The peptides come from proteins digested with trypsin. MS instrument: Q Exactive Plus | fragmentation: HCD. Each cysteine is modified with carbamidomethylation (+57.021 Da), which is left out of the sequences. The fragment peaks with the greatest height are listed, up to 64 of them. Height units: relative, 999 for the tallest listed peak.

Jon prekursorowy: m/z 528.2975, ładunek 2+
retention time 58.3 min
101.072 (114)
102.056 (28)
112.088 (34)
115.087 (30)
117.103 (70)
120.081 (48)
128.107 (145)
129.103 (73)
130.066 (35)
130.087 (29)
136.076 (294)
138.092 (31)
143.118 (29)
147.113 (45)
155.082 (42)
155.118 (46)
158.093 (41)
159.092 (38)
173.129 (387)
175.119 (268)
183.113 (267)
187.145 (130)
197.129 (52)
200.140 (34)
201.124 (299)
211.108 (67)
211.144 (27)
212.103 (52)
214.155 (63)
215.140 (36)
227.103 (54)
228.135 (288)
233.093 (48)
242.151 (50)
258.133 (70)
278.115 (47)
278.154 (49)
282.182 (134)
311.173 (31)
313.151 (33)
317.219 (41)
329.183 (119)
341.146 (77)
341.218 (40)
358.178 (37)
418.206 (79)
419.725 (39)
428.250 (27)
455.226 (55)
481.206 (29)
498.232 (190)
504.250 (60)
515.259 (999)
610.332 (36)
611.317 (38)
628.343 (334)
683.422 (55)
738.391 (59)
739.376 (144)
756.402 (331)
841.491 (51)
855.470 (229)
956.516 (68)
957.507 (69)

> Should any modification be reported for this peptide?
No reportable modification.

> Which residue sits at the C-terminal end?
Residue: arginine (R).

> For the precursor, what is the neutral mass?
1054.580 Da [(m/z − 1.00728) × 2].

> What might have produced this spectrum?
{"VTVQLPGGER": "99%"}

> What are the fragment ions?
101.072,Imm-Q
102.056,Imm-E
112.088,Imm-R-NH3
155.082,int PG
158.093,y1-NH3
173.129,a2
175.119,y1
183.113,b2-H2O
200.140,int VQ-CO
201.124,b2
211.144,int LP
212.103,int PGG
214.155,int QL-CO
228.135,int VQ
242.151,int QL
258.133,y5^2
282.182,b3-H2O
311.173,int TVQ-H2O
329.183,int TVQ
341.146,int PGGE
341.218,int VQL
418.206,y4
419.725,y8-NH3^2
428.250,b4
498.232,y5-NH3
515.259,y5
610.332,y6-H2O
611.317,y6-NH3
628.343,y6
738.391,y7-H2O
739.376,y7-NH3
756.402,y7
855.470,y8
956.516,y9

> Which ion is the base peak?
Ion: y5. m/z: 515.259. Corresponds to the last 5 residues (PGGER), charge 1+.

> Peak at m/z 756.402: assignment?
That's y7 at m/z 756.402, in other words the last 7 residues (QLPGGER), charge 1+.